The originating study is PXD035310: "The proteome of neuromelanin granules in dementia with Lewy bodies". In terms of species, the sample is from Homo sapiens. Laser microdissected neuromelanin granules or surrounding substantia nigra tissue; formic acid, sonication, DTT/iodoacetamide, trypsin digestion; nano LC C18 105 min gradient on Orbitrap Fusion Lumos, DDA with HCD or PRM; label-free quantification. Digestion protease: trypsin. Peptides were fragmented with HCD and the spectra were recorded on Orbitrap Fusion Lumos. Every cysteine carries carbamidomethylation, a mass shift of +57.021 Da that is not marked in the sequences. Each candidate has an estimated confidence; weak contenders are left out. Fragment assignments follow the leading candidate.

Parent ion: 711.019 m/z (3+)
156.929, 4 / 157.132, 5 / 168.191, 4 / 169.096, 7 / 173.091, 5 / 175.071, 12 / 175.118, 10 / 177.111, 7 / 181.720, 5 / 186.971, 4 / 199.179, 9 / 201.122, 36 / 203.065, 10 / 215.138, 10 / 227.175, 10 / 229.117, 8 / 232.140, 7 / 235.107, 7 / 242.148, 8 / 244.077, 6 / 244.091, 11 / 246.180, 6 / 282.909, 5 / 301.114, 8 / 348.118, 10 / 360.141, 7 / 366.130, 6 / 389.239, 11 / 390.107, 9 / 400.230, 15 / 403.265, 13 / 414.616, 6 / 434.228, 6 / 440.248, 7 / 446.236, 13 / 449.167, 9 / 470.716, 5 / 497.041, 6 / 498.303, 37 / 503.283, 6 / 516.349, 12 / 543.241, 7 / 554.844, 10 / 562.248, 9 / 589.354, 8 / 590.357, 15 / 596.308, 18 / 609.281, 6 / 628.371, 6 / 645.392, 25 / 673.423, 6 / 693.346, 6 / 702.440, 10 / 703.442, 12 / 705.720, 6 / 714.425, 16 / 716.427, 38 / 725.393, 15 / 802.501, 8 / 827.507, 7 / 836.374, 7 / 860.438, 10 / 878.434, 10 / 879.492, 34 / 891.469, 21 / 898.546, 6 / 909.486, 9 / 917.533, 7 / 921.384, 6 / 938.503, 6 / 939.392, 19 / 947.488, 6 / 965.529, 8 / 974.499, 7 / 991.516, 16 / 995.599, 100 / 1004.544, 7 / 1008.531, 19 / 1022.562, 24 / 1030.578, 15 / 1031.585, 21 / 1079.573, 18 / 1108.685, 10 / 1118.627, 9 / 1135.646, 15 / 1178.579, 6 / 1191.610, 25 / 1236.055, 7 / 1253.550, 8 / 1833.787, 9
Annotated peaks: 175.071 (a2+) | 203.065 (b2+) | 246.180 (y2+) | 348.118 (b3-H2O+) | 360.141 (internal TEE) | 366.130 (b3+) | 403.265 (y3+) | 440.248 (y7++) | 449.167 (b4-H2O+) | 516.349 (y4+) | 562.248 (b5-H2O+) | 628.371 (y5-NH3+) | 645.392 (y5+) | 716.427 (y6+) | 879.492 (y7+) | 921.384 (b8-H2O+) | 939.392 (b8+) | 991.516 (y8-NH3+) | 1008.531 (y8+) | 1079.573 (y9+)
Ranked matches:
1) DSYTLTEELAEYAEIR(+0.98)VK - very likely
Theoretical neutral mass: 2130.0368 Da
Matched intensity: 26%
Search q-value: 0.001
Source protein: Myelin-associated glycoprotein (MAG, P20916)
Measured neutral mass: 2130.035 Da